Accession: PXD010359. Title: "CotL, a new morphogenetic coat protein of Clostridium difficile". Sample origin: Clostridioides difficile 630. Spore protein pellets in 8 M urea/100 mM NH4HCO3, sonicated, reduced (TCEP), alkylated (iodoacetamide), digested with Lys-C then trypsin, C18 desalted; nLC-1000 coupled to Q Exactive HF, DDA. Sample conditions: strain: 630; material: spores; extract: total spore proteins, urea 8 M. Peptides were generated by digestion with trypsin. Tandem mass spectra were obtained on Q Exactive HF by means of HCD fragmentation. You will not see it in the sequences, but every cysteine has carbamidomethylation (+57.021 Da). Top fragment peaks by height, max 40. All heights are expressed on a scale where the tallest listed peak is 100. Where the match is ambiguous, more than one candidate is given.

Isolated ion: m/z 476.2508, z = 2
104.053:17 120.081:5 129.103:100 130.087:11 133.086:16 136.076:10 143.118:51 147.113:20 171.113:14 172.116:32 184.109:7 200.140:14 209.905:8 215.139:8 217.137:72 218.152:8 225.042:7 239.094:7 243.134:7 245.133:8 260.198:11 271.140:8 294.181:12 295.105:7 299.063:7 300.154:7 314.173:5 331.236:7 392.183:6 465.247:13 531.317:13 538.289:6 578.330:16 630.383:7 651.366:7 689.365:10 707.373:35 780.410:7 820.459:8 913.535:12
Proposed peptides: {"MIELGNFK": "99%"}
Mods: none; Theoretical neutral mass: 950.4895 Da; Matched intensity: 53%; Backbone bonds with an ion: 6 of 7; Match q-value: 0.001; Source protein: DNA-directed DNA polymerase (dnaX, Q18C99); Species: Clostridioides difficile; Measured neutral mass: 950.487 Da
Annotated peaks:
y1-H2O+: 129.103
a2+: 217.137
y6+: 707.373
y1+: 147.113
imm. M: 104.053
y5+: 578.330
y4+: 465.247
y2+: 294.181
y1-NH3+: 130.087
y6-H2O+: 689.365
y7+: 820.459
b2+: 245.133
internal ELG: 300.154
imm. F: 120.081